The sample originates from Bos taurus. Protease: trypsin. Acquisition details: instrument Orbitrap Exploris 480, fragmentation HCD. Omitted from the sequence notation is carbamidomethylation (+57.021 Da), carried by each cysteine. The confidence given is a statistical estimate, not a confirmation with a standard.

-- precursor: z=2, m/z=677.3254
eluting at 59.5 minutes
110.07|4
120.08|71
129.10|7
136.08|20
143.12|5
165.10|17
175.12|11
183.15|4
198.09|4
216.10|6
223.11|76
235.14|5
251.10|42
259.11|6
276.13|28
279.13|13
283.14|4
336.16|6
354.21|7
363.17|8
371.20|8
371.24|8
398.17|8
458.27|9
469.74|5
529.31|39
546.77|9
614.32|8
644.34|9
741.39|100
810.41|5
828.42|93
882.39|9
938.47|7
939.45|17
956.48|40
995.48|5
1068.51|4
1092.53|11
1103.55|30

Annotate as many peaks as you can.
mz,ion
120.08,imm F
136.08,imm Y
175.12,y1
198.09,internal-QS-H2O
216.10,internal-QS
223.11,a2
251.10,b2
276.13,internal-FQ
354.21,y3-NH3
363.17,internal-FQS
371.20,y7^2
371.24,y3
398.17,b3
458.27,y4
469.74,y9-H2O^2
529.31,y5
644.34,y6
741.39,y7
810.41,y8-H2O
828.42,y8
938.47,y9-H2O
939.45,y9-NH3
956.48,y9
1103.55,y10

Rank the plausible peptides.
SYFQSPDASPVR [0.99]